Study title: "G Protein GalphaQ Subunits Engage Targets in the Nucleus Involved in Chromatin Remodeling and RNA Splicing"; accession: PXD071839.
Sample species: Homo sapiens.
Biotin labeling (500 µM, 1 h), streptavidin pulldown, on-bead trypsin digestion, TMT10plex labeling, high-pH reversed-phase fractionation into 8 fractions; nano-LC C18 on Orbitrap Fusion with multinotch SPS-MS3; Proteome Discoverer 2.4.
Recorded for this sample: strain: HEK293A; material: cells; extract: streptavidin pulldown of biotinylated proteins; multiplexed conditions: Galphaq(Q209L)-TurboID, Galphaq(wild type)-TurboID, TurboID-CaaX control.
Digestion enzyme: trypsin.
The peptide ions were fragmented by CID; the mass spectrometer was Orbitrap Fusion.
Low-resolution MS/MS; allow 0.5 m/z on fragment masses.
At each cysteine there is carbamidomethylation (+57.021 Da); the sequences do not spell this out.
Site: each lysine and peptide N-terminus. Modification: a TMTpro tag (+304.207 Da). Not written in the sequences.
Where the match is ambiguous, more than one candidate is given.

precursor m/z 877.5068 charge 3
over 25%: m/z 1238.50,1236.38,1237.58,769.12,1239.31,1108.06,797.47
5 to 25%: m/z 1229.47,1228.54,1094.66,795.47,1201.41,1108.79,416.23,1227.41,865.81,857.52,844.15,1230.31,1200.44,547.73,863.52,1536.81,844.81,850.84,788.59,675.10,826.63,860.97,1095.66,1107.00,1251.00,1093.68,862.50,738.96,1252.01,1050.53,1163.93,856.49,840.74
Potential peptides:
1. LKEDNCSVLKDQLR, 0.99
PTMs: only the fixed ones
Molecular formula: C95[13C]21H199N25[15N]6O34S
Calculated monoisotopic mass: 2629.5043 Da
Intensity explained: 22%
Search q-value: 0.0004
Measured neutral mass: 2629.499 Da
Fragment assignments: 416.23 y(3); 547.73 b(4)++; 769.12 y(10)++; 826.63 y(11)++; 1050.53 b(10)++; 1094.66 b(4); 1095.66 b(4) M+1; 1107.00 y(13)++; 1108.06 b(11)++; 1228.54 b(13)++